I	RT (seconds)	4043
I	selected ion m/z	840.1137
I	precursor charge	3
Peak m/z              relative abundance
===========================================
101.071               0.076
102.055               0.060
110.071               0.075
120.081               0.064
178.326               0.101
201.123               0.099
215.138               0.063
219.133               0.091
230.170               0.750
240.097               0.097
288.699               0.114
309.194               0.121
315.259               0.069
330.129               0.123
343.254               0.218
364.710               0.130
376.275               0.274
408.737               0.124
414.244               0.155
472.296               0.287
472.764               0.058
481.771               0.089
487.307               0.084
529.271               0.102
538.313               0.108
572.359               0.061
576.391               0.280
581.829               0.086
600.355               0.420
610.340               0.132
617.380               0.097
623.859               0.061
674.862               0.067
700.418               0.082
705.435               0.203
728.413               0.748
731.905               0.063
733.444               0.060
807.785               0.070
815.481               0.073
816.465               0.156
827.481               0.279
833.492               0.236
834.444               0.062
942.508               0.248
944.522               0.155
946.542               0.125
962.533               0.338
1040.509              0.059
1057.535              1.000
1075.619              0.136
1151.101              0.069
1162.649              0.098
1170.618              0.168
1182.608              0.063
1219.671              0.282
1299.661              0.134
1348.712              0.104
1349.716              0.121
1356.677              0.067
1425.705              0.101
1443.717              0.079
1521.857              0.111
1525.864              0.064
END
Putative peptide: (tmt)-LEQQVDDLEGSLEQEK(lac)K(tmt) - 0.75
Precursor neutral mass: 2517.319 Da
Peak labels:
101.07 Q immonium
102.06 E immonium
201.12 internal SL
230.17 intact tag
288.70 y2++
315.26 a1
330.13 internal VDD
343.25 b1
376.28 y1
408.74 y4-NH3++
472.30 b2
472.76 y5-H2O++
481.77 y5++
538.31 y6++
572.36 a3
576.39 y2
581.83 y7++
600.36 b3
610.34 y8++
674.86 y9++
700.42 a4
705.44 y3
728.41 b4
815.48 y4-H2O
816.47 y4-NH3
827.48 b5
833.49 y4
834.44 prec-NH3+++
942.51 b6
944.52 y5-H2O
962.53 y5
1040.51 b7-NH3
1057.54 b7
1075.62 y6
1162.65 y7
1170.62 b8
1219.67 y8
1299.66 b9
1348.71 y9
1349.72 y9 M+1
1356.68 b10
1425.71 b11-H2O
1443.72 b11

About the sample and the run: This one is from Mus musculus. enzyme=trypsin. Note that the instrument was Orbitrap Fusion Lumos.